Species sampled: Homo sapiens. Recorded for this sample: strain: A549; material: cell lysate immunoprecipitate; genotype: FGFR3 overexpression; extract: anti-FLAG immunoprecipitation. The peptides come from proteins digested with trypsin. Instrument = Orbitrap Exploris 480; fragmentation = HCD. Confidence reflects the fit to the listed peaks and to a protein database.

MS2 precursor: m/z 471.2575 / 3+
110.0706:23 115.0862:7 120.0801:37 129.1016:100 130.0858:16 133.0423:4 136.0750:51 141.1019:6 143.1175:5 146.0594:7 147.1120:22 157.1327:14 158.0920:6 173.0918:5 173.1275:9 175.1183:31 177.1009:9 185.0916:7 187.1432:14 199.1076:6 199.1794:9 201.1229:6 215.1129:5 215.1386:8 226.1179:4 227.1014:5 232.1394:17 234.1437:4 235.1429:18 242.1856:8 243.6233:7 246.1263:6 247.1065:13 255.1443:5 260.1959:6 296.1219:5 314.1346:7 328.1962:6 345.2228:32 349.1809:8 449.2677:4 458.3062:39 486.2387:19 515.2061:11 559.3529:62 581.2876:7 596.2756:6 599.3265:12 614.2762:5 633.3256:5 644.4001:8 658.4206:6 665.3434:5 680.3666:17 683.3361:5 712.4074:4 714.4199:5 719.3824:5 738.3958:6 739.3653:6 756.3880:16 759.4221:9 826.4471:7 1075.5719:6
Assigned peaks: 175.1183 y1 | 349.1809 y3 | 486.2387 y4 | 243.6233 y4^2 | 599.3265 y5 | 712.4074 y6 | 826.4471 y7 | 173.0918 b3^2 | 158.0920 y1-NH3 | 633.3256 y11-H2O^2 | 683.3361 b6-NH3 | 110.0706 Imm-H
Putative IDs: {"KESLQNLLHSSR": "99%"}
Modified residues: none | Molecular formula: C59H102N20O20 | Error: -5.1 ppm | Matched intensity: 16% | Bonds covered: 7 of 11 | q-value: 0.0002 | From protein: Protein FAM91A1 (FAM91A1, Q658Y4) | Residues: 752-763 | Protein's organism: Homo sapiens | Observed mass: 1410.751 Da